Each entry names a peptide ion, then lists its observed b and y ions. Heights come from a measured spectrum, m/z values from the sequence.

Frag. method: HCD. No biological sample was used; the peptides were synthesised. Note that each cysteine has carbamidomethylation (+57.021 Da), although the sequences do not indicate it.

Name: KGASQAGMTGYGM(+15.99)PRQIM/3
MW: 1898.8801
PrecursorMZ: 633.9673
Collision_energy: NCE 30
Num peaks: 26
150.058 29 y1
186.124 2 b2
263.142 8 y2
272.148 2 b6 2+
300.659 7 b7 2+
322.681 9 y5 2+
416.703 8 b9 2+
445.213 4 b10 2+
472.251 4 b5
506.241 4 y8 2+
543.289 9 b6
600.310 31 b7
644.355 100 y5
731.350 28 b8
755.350 7 b15 2+
791.390 8 y6
819.380 28 b16 2+
832.398 10 b9
848.412 37 y7
875.922 14 b17 2+
886.400 8 y17 2+
889.420 33 b10
1011.475 5 y8
1052.483 5 b11
1068.496 15 y9
1109.504 8 b12

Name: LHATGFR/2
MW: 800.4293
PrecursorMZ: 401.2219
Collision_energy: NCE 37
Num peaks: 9
175.119 33 y1
251.150 47 b2
276.150 1 y5 2+
322.187 6 y2
344.680 21 y6 2+
379.209 8 y3
480.257 42 y4
551.294 100 y5
688.353 4 y6

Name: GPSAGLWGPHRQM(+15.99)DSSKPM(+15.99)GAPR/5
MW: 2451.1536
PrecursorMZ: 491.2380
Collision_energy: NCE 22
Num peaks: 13
155.081 81 b2
175.119 4 y1
242.114 24 b3
313.151 10 b4
430.226 6 y8 2+
473.742 7 y9 2+
483.256 12 b6
498.238 6 y13 3+
543.924 11 y14 3+
576.275 100 y15 3+
595.282 78 y16 3+
644.318 8 y6
657.309 44 y17 3+

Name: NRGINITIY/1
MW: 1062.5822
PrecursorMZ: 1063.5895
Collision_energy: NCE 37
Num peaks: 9
182.081 20 y1
271.151 100 b2
328.173 23 b3
441.257 31 b4
555.300 59 b5
668.384 15 b6
769.432 33 b7
882.516 27 b8
949.547 12 y8

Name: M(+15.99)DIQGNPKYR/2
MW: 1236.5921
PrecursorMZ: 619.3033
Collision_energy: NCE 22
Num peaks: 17
175.119 12 y1
263.070 33 b2
338.182 20 y2
376.154 62 b3
488.272 100 y8 2+
504.212 25 b4
545.786 5 y9 2+
561.234 8 b5
563.330 51 y4
675.277 29 b6
677.373 9 y5
734.394 63 y6
862.453 79 y7
900.424 6 b8
975.537 19 y8
1063.488 10 b9
1090.564 6 y9

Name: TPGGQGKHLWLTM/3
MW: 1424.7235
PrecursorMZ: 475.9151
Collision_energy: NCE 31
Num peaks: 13
150.058 100 y1
199.108 16 b2
251.106 62 y2
256.129 3 b3
313.151 2 b4
382.196 3 b8 2+
438.738 21 b9 2+
441.209 3 b5
531.778 35 b10 2+
588.320 30 b11 2+
638.844 3 b12 2+
662.845 7 y12 2+
876.469 11 b9

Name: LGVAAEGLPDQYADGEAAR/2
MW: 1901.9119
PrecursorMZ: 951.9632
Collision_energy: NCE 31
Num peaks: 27
171.113 4 b2
175.119 4 y1
246.156 2 y2
270.181 13 b3
317.193 8 y3
341.218 9 b4
412.255 5 b5
446.236 1 y4
503.257 34 y5
541.298 5 b6
596.765 9 y11 2+
598.320 12 b7
618.284 5 y6
653.307 1 y12 2+
681.818 1 y13 2+
689.321 7 y7
711.404 6 b8
746.339 1 y14 2+
852.385 6 y8
980.443 13 y9
1095.470 3 y10
1192.523 100 y11
1305.607 6 y12
1362.628 24 y13
1491.671 10 y14
1562.708 6 y15
1633.745 2 y16

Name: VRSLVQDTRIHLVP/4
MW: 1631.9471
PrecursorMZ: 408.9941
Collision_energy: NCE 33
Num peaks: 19
116.071 98 y1
172.108 1 b3 2+
215.139 6 y2
228.650 1 b4 2+
256.177 10 b2
343.209 33 b3
399.727 4 b7 2+
435.918 5 b11 3+
456.293 100 b4
528.301 28 b9 2+
539.804 1 y9 2+
555.361 15 b5
584.844 23 b10 2+
645.880 4 y11 2+
653.373 92 b11 2+
683.420 1 b6
709.915 9 b12 2+
798.447 20 b7
950.542 1 y8

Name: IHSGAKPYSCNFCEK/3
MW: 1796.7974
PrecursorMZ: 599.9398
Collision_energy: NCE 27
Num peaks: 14
147.113 2 y1
251.150 34 b2
338.182 5 b3
583.254 2 y4
602.742 7 y9 2+
666.789 3 y10 2+
697.297 2 y5
730.818 12 y12 2+
774.334 100 y13 2+
842.864 3 y14 2+
857.328 4 y6
944.360 4 y7
1107.423 2 y8
1204.476 17 y9

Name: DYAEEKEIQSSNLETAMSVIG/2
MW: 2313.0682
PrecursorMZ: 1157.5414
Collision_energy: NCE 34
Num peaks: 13
189.123 41 y2
279.098 59 b2
350.135 60 b3
479.177 42 b4
608.220 27 b5
697.807 25 b12 2+
754.349 84 b13 2+
818.870 28 b14 2+
865.357 73 b7
978.441 100 b8
1106.500 83 b9
1193.532 24 b10
1394.607 31 b12

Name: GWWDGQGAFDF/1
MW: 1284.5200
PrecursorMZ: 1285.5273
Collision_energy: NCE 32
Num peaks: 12
166.086 8 y1
244.108 100 b2
281.113 29 y2
428.182 18 y3
430.187 29 b3
545.214 24 b4
602.236 11 b5
684.299 13 y6
730.294 17 b6
741.320 6 y7
787.316 12 b7
858.353 20 b8